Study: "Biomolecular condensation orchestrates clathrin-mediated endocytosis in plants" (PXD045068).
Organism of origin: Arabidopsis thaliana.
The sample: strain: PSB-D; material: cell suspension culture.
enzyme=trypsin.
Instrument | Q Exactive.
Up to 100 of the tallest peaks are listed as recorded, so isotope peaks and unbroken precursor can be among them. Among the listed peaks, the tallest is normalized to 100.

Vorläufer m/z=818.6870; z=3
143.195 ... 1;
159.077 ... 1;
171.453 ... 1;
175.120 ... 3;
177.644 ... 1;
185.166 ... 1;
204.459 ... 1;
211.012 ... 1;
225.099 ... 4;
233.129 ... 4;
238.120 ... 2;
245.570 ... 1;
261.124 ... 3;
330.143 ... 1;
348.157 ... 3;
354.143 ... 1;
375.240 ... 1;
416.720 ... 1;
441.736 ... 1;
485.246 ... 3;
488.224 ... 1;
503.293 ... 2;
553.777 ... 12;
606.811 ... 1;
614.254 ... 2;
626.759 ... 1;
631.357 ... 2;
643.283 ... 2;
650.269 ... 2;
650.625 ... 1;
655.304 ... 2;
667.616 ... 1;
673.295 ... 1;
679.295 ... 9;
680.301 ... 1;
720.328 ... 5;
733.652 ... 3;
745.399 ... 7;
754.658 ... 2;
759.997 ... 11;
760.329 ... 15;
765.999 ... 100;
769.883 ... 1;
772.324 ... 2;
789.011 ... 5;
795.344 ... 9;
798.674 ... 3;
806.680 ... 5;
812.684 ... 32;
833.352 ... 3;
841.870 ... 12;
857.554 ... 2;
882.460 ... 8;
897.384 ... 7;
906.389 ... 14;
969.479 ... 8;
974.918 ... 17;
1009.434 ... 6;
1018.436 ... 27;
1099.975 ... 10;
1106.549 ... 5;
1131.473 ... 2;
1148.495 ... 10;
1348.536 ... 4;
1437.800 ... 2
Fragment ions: 175.12: y1 +R | 375.24: y3 +IS | 503.29: y4 +Q | 631.36: y5 +Q | 745.40: y6 +N | 882.46: y7 +H | 441.74: y7^2 | 969.48: y8 +S | 485.25: y8^2 | 1106.55: y9 +H | 553.78: y9^2 | 720.33: y12^2 +MSD | 841.87: y14^2 +NE | 906.39: y15^2 +E | 974.92: y16^2 +H | 1018.44: y17^2 +S | 1099.98: y18^2 +Y | 733.65: y18^3 | 1148.50: y19^2 +P | 766.00: y19^3 | 159.08: b2 +AS | 643.28: b6 | 772.32: b7 +E | 1348.54: b12 | 833.35: y14-17^2 | 897.38: y15-18^2 | 1009.43: y17-18^2 | 238.12: b3-18 | 488.22: b5-18 | 1131.47: b20-18^2 | 812.68: p-18^3 | 225.10: SH internal | 233.13: PY-28 internal | 261.12: PY internal | 330.14: SPY-18 internal | 348.16: SPY internal | 354.14: SHE internal | 614.25: PYSHE internal
Best hit: ASPYSHENEMSDHSHNQQISR
Assignment confidence: low, 50%
Could also be: ASPYSHENEMSDHSHNQQLSR (low, 50%)
These differ only by I and L, which have the same mass.
Measured neutral mass: 2453.039 Da